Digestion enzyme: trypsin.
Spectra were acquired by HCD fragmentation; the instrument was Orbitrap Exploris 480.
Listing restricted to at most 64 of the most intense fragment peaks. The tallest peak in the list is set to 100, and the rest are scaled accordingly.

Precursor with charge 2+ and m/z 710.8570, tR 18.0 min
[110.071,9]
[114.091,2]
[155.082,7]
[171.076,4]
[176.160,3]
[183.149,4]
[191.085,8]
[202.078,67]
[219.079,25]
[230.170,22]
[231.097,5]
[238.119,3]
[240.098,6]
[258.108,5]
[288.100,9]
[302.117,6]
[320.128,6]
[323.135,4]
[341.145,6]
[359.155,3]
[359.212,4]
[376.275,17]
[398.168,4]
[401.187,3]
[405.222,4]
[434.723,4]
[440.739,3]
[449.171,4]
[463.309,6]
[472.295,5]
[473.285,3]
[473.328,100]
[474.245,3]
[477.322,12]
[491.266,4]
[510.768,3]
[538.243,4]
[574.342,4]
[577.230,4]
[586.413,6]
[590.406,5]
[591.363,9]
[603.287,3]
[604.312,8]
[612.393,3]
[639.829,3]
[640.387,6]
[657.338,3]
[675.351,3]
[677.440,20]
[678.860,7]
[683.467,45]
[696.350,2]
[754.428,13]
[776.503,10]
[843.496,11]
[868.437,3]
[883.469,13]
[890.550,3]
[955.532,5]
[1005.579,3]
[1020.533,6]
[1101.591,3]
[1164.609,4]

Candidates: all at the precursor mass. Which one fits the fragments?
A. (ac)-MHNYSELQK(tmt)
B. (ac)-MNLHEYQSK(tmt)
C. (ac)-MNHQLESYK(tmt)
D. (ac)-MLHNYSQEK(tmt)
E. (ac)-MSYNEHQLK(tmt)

Chosen: B ((ac)-MNLHEYQSK(tmt)).

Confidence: very high, 99%
Annotation:
376.275	y1
463.309	y2
591.363	y3
754.428	y4
883.469	y5
1020.533	y6
510.768	y6++
288.100	b2
401.187	b3
538.243	b4
574.342	y3-NH3
110.071	imm H
230.170	whole tag